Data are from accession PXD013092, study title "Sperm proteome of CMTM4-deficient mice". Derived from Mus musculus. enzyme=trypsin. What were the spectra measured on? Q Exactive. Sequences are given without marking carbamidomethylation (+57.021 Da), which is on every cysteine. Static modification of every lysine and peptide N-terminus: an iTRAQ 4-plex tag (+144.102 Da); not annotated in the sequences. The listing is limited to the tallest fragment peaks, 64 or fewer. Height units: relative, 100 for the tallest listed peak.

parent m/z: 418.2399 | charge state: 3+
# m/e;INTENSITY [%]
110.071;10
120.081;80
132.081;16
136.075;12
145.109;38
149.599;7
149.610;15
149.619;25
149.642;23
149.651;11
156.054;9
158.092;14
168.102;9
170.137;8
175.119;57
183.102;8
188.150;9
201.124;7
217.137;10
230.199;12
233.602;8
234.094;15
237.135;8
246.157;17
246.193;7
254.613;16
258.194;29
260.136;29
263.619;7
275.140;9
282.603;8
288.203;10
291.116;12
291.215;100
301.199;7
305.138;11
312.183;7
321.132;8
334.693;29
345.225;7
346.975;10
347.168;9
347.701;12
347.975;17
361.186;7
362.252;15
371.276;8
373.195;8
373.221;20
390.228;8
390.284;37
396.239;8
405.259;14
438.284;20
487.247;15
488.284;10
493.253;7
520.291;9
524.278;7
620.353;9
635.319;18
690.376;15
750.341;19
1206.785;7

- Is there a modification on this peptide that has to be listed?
  No.

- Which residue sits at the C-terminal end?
  Lysine [K].

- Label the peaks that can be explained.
  - y1 +K, 291.215
- y2 +V, 390.284
- b1 +D, 260.136
- b2 +I, 373.221
- b3 +F, 520.291
- b4 +D, 635.319
- b5 +D, 750.341
- y7-H2O^2, 488.284
- a2, 345.225
- F immonium, 120.081
- tag ion, 145.109

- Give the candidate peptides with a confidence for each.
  {"DIFDDLVK": 0.99}

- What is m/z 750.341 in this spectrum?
  Ion b5 is the peak at m/z 750.341: the first 5 residues (DIFDD), charge 1+.

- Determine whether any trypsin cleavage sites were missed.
  It has none.